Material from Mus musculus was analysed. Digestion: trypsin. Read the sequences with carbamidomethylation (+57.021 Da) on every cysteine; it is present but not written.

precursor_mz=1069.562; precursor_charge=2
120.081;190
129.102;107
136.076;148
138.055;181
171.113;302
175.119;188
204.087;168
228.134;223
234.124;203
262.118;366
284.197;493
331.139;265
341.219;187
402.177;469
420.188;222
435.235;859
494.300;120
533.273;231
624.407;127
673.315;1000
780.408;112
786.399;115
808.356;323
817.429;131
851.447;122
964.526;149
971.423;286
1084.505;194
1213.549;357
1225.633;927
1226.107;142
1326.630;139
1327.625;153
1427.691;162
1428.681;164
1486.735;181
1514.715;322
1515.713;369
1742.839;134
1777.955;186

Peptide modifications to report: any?
No, none.

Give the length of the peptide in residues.
It contains 19 residues.

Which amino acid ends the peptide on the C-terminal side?
Arginine (R).

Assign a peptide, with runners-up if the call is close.
- AVLLNLSTIELYGSNDPYR - very high

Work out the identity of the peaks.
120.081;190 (none)
129.102;107 (none)
136.076;148 (imm Y)
138.055;181 (none)
171.113;302 (b_2)
175.119;188 (y_1)
204.087;168 (none)
228.134;223 (none)
234.124;203 (none)
262.118;366 (none)
284.197;493 (b_3)
331.139;265 (none)
341.219;187 (int LLN)
402.177;469 (none)
420.188;222 (none)
435.235;859 (y_3)
494.300;120 (b_5-NH3)
533.273;231 (none)
624.407;127 (b_6)
673.315;1000 (none)
780.408;112 (none)
786.399;115 (none)
808.356;323 (y_7)
817.429;131 (none)
851.447;122 (none)
964.526;149 (none)
971.423;286 (y_8)
1084.505;194 (y_9)
1213.549;357 (y_10)
1225.633;927 (none)
1226.107;142 (none)
1326.630;139 (y_11)
1327.625;153 (y_11 isotope)
1427.691;162 (y_12)
1428.681;164 (none)
1486.735;181 (none)
1514.715;322 (y_13)
1515.713;369 (y_13 isotope)
1742.839;134 (none)
1777.955;186 (none)
Another precursor seems to contribute: NFSAIINPPQACILAIGASEDKLIPADNEK/3 at m/z 1070.56, with 262.118 is b_2, 420.188 is b_4, 533.273 is b_5, 673.315 is y_6, 786.399 is y_7, 1486.735 is y_14